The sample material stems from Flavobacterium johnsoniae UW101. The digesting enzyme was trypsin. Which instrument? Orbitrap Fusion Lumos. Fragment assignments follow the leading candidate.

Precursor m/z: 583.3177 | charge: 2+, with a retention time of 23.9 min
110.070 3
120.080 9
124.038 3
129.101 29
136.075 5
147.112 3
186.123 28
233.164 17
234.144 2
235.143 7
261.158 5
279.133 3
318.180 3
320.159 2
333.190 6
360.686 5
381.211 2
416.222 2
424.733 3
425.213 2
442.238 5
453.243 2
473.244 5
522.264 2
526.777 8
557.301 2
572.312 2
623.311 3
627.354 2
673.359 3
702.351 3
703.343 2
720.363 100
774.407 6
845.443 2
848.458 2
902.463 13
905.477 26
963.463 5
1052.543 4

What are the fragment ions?
720.363 is y6; 186.123 is internal GK; 905.477 is y8; 233.164 is a2; 120.080 is immonium F; 526.777 is y9²⁺; 333.190 is internal FGK; 136.075 is immonium Y; 360.686 is y6²⁺; 261.158 is b2; 442.238 is internal PTSR; 1052.543 is y9; 623.311 is y5; 702.351 is y6-H2O; 318.180 is b3; 279.133 is y2; 424.733 is y7²⁺; 453.243 is y8²⁺; 522.264 is y4; 703.343 is y6-NH3; 848.458 is y7; 416.222 is y7-NH3²⁺

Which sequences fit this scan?
1. IFGKPTSRPY (0.99)

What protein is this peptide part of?
Formate-dependent phosphoribosylglycinamide formyltransferase (purT, A5FJ49), residues 343 to 352.